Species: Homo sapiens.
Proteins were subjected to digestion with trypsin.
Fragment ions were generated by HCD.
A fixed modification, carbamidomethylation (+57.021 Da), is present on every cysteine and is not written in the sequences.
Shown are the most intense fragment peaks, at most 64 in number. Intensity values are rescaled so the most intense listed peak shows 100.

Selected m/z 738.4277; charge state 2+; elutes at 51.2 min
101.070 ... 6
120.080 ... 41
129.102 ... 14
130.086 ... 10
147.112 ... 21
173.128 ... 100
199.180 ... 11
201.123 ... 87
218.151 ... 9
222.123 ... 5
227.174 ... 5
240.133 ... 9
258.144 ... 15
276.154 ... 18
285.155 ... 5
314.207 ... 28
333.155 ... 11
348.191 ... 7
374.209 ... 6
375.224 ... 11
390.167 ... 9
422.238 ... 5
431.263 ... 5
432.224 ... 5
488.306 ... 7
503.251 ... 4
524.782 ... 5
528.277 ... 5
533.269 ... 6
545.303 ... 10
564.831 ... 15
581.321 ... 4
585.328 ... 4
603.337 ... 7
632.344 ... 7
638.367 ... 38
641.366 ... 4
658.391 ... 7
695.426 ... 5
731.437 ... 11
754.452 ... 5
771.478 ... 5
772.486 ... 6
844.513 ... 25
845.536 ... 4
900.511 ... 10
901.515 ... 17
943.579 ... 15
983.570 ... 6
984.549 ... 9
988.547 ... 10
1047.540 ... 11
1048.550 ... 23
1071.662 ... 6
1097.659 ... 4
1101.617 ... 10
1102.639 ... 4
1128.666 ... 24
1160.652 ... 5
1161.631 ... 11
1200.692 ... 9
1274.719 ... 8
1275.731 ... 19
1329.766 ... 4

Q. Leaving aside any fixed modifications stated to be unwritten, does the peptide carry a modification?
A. Negative.

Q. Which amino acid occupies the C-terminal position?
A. K (lysine).

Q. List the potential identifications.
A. SLFGQVLKDIVEK
Conf.: near certain

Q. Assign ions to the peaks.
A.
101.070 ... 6 imm. Q
120.080 ... 41 imm. F
129.102 ... 14 y1-H2O
130.086 ... 10 y1-NH3
147.112 ... 21 y1
173.128 ... 100 a2
199.180 ... 11 unknown
201.123 ... 87 b2
218.151 ... 9 unknown
222.123 ... 5 unknown
227.174 ... 5 unknown
240.133 ... 9 unknown
258.144 ... 15 y2-H2O
276.154 ... 18 y2
285.155 ... 5 internal-GQV
314.207 ... 28 unknown
333.155 ... 11 internal-FGQ
348.191 ... 7 b3
374.209 ... 6 unknown
375.224 ... 11 y3
390.167 ... 9 unknown
422.238 ... 5 unknown
431.263 ... 5 unknown
432.224 ... 5 internal-FGQV
488.306 ... 7 y4
503.251 ... 4 unknown
524.782 ... 5 unknown
528.277 ... 5 unknown
533.269 ... 6 b5
545.303 ... 10 unknown
564.831 ... 15 y10²⁺
581.321 ... 4 unknown
585.328 ... 4 y5-H2O
603.337 ... 7 y5
632.344 ... 7 b6
638.367 ... 38 y11²⁺
641.366 ... 4 unknown
658.391 ... 7 unknown
695.426 ... 5 unknown
731.437 ... 11 y6
754.452 ... 5 unknown
771.478 ... 5 unknown
772.486 ... 6 unknown
844.513 ... 25 y7
845.536 ... 4 unknown
900.511 ... 10 unknown
901.515 ... 17 unknown
943.579 ... 15 y8
983.570 ... 6 unknown
984.549 ... 9 unknown
988.547 ... 10 b9
1047.540 ... 11 unknown
1048.550 ... 23 unknown
1071.662 ... 6 unknown
1097.659 ... 4 unknown
1101.617 ... 10 b10
1102.639 ... 4 unknown
1128.666 ... 24 y10
1160.652 ... 5 unknown
1161.631 ... 11 unknown
1200.692 ... 9 b11
1274.719 ... 8 unknown
1275.731 ... 19 y11
1329.766 ... 4 unknown

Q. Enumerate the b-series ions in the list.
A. b2, b3, b5, b6, b9, b10 and b11.